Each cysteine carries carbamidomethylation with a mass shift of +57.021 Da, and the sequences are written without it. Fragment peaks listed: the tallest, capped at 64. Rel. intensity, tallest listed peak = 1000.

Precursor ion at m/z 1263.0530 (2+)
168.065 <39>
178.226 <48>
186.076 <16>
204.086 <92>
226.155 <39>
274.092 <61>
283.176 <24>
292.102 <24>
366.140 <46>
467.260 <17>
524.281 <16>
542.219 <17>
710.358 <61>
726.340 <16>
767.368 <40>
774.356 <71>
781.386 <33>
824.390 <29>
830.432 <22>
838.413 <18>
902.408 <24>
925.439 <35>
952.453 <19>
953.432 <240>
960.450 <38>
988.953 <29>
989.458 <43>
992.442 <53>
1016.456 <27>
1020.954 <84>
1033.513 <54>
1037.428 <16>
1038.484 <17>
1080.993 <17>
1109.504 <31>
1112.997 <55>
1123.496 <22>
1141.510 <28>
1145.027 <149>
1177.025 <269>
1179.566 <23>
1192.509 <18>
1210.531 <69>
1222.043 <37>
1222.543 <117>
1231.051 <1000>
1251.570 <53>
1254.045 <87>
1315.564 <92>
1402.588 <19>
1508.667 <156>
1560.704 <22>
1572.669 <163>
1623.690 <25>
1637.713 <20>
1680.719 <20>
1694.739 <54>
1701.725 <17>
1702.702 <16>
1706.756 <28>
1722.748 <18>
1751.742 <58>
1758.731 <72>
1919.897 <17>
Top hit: GDAGP(ox)AGPKGEP(ox)GSP(ox)GENGAP(ox)GQM(ox)GPR
Confidence: about even
Other candidates: GDAGP(ox)AGPKGEP(ox)GSP(ox)GENGAP(ox)GQMGP(ox)R - less likely
These differ only in where the modification sits.
Assignments (first sequence):
- precursor-CH4SO 2+, 1231.051
- y25 2+, 1177.025
- b11, 953.432
- y16, 1572.669
- y16-CH4SO, 1508.667
- y25-CH4SO 2+, 1145.027
- y13, 1315.564
- precursor-H2O 2+, 1254.045
- y21 2+, 1020.954
- y18, 1758.731
- y7, 774.356
- b14, 1210.531
- y7-CH4SO, 710.358
- b20, 1751.742
- y23 2+, 1112.997
- y18-CH4SO, 1694.739
- y13-CH4SO, 1251.570
- y20 2+, 992.442
- y21-CH4SO 2+ isotope, 989.458
- b9, 767.368
- y20-CH4SO 2+, 960.450
- a11, 925.439
- y24-CH4SO 2+, 1109.504
- y21-CH4SO 2+, 988.953
- b10, 824.390
- y24 2+, 1141.510
- y10, 1016.456
- b18, 1623.690
- internal GPK, 283.176
- y9, 902.408
- b13, 1123.496
- y17-CH4SO, 1637.713
- b19, 1680.719
- y10-CH4SO, 952.453
- y14, 1402.588
- y9-CH4SO, 838.413
- y23-CH4SO 2+, 1080.993
- y17, 1701.725
- internal P(ox)AGPK, 467.260
- b7, 542.219
- internal P(ox)AGPKG, 524.281

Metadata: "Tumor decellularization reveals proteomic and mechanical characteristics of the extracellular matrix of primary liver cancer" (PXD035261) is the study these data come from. Sample source (organism): Homo sapiens. The proteins underwent trypsin digestion. Fragmentation: HCD; instrument: Orbitrap Fusion Lumos.